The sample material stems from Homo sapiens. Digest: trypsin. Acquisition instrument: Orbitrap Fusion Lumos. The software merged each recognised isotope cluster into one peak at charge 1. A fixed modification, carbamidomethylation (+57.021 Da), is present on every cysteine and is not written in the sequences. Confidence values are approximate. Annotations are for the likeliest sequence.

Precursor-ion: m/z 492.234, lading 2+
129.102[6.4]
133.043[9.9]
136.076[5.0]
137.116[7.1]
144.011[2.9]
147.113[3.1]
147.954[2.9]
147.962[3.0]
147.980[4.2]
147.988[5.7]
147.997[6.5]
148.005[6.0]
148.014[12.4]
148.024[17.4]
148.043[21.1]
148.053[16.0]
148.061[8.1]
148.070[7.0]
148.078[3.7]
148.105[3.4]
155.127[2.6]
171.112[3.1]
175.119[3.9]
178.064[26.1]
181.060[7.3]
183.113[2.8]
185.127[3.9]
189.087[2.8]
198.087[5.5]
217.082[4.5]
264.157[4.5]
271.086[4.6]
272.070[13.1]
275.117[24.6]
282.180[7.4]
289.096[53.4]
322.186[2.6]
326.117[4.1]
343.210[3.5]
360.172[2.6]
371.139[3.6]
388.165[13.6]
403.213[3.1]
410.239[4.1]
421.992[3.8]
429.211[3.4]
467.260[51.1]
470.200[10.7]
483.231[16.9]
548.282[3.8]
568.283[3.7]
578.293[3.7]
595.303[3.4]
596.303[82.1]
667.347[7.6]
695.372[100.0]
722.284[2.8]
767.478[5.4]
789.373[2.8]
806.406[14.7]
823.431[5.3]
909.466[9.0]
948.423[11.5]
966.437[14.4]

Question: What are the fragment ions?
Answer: 185.127 (y1) | 282.180 (y2) | 410.239 (y4) | 467.260 (y5) | 596.303 (y6) | 695.372 (y7) | 823.431 (y8) | 289.096 (b2) | 388.165 (b3) | 578.293 (y6-H2O) | 806.406 (y8-NH3) | 403.213 (y8-H2O++) | 271.086 (b2-H2O) | 272.070 (b2-NH3) | 371.139 (b3-NH3) | 133.043 (a1) | 360.172 (a3) | 483.231 (prec-H2O++)

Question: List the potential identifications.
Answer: CQVEGGAPR[Label:13C(6)15N(4)]
Match probability: 99%
Close rivals: n/a

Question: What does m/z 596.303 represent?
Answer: The signal at m/z 596.303 corresponds to y6, namely the last 6 residues (EGGAPR), charge 1+.

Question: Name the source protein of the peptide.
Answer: Intercellular adhesion molecule 1 (ICAM1, P05362), residues 135 to 143.

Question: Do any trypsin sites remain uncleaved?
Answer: None were missed.